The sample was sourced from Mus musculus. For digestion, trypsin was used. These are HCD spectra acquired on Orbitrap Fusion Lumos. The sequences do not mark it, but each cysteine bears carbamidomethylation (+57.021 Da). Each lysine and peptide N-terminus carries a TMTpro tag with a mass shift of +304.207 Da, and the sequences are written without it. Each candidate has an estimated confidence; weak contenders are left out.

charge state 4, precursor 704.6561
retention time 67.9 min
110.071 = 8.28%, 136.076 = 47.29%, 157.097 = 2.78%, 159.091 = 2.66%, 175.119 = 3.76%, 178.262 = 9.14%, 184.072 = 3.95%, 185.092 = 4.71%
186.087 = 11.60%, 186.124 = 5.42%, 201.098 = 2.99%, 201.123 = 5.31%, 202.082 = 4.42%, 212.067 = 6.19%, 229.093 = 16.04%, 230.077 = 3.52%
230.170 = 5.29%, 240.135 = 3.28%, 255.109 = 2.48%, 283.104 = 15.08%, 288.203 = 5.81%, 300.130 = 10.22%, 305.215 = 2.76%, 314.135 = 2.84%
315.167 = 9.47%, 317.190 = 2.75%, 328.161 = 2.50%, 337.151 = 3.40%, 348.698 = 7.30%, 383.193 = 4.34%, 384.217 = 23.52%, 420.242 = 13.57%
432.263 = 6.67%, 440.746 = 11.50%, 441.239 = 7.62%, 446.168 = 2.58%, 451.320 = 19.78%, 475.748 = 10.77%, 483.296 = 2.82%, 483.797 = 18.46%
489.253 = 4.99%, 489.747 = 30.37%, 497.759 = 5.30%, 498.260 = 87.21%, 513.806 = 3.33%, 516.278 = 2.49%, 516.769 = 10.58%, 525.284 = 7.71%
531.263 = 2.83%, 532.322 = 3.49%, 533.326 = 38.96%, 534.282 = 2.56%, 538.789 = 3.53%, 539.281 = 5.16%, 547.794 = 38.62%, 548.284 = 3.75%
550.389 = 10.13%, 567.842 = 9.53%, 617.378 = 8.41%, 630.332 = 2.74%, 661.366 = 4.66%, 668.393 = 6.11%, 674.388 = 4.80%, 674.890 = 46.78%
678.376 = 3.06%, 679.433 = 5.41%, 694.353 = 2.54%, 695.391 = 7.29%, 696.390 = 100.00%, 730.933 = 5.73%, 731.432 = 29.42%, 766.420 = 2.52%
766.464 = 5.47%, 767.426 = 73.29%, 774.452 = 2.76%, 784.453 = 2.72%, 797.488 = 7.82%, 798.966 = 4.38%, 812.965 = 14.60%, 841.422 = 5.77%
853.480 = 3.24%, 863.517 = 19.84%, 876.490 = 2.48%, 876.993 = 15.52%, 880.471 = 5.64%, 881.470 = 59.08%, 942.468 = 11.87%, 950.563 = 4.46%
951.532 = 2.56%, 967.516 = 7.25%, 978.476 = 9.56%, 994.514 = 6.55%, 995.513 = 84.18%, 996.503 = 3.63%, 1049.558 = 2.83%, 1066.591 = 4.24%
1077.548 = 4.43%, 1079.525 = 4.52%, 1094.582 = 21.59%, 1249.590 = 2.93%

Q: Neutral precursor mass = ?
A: 2814.595 Da. Working: subtract the proton mass 1.00728 from the m/z, then multiply by 4.

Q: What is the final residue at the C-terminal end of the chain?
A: K (lysine).

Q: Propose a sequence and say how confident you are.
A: {"GGDKPAVDLYQLSPSEVK": "99%"}

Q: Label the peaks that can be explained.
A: {"imm. Y": 136.076, "intact tag": 305.215, "internal-PSE": 314.135, "internal-PAVD": 383.193, "y5^2+": 432.263, "y1": 451.320, "b4^2+": 483.797, "b3-H2O": 516.278, "b5^2+": 532.322, "b3": 534.282, "y2": 550.389, "b6^2+": 567.842, "b7^2+": 617.378, "b8^2+": 674.890, "y3": 679.433, "b9^2+": 731.432, "y4": 766.464, "b10^2+": 812.965, "y5": 863.517, "b11^2+": 876.993}

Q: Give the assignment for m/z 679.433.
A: The ion y3 gives the peak at m/z 679.433; it corresponds to the last 3 residues (EVK), charge 1+.

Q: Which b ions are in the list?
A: b3, b4, b5, b6, b7, b8, b9, b10 and b11.